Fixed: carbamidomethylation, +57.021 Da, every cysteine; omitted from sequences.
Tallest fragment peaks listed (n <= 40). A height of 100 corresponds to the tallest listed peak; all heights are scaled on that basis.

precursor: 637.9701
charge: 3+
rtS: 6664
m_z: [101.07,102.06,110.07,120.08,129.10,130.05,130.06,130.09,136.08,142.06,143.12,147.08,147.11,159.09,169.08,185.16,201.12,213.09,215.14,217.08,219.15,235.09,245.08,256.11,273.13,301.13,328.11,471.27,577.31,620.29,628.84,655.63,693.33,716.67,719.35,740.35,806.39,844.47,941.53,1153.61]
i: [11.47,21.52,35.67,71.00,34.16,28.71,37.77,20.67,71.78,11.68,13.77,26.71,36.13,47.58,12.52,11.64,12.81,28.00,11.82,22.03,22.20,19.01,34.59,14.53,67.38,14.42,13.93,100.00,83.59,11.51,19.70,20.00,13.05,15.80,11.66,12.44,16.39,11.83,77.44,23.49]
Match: NWDEVDPDPNQLRWK, very likely
Modifications: none
Formula: C85H122N24O27
Bond coverage: 5 of 14
Protein's organism: Homo sapiens
Peaks accounted for: immonium Q = 101.07, immonium E = 102.06, y1-H2O+ = 129.10, y1-NH3+ = 130.09, y1+ = 147.11, immonium W = 159.09, int DP = 213.09, int DE-CO = 217.08, int DE = 245.08, a2+ = 273.13, b2+ = 301.13, int DPD = 328.11, y7++ = 471.27, y9++ = 577.31, y13++ = 806.39, y6+ = 844.47, y7+ = 941.53, y9+ = 1153.61

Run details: In terms of species, the sample is from Homo sapiens. Recorded for this sample: method: Q Exactive, LC-MS/MS. The technique used to fragment the peptides was HCD.